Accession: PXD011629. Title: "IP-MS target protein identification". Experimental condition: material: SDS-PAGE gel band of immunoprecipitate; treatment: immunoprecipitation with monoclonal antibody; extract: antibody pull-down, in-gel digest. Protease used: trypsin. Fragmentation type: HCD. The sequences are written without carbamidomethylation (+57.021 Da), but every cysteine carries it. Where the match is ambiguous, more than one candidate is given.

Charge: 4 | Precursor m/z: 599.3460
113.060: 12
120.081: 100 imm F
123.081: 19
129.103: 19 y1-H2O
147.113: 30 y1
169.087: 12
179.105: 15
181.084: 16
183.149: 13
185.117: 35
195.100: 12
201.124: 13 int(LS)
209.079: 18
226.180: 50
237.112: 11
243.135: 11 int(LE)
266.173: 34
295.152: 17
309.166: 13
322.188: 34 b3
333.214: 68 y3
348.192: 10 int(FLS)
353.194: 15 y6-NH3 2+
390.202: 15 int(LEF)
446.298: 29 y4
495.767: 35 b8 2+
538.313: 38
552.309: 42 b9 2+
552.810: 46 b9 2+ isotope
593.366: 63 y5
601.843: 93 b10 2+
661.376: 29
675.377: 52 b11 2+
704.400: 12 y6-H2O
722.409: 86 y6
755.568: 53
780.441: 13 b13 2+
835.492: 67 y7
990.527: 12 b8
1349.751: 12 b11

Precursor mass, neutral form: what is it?
Take the m/z, subtract 1.00728, multiply what remains by 4, and you get 2393.355 Da.

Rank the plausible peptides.
IAHFLDRHLVFPLLEFLSVK
Est. probability: 99%

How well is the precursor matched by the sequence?
The theoretical m/z is 599.3479, which gives an error of -3.1 ppm.

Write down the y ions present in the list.
y1, y3, y4, y5, y6 and y7.